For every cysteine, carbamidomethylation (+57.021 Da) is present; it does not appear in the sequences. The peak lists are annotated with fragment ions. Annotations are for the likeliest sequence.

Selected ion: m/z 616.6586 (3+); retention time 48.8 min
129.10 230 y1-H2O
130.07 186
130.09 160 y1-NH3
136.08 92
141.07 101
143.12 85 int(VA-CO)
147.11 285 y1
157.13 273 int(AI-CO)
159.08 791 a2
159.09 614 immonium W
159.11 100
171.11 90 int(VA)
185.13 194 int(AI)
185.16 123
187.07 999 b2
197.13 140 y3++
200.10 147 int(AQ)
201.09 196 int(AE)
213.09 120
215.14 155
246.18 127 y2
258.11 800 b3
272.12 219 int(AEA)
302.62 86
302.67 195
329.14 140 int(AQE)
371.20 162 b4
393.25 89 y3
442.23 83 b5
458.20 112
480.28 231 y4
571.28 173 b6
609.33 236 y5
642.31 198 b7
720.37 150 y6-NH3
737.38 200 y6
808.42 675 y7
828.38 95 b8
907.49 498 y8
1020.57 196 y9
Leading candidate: DAAIAEAWLVAQESFVK [99%]
PTMs: none
Molecular formula: C85H130N20O26
Share of listed intensity explained: 87%
Cleavages seen: 15 of 16
From protein: Spectrin beta chain (EmuJ_000849000, A0A068YF82)
Protein positions: 2022-2038
Organism: Echinococcus multilocularis
Measured neutral mass: 1846.954 Da
Stretches of unproven order: D1-A2

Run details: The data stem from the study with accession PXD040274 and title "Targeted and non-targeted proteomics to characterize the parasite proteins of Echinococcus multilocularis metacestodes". The sample was obtained from Echinococcus multilocularis. Conditions of this sample: material: metacestode vesicle tissue; method: nanoLC C18, Q Exactive, data-dependent label-free. Cleavage enzyme: trypsin. MS2 fragmentation method: HCD.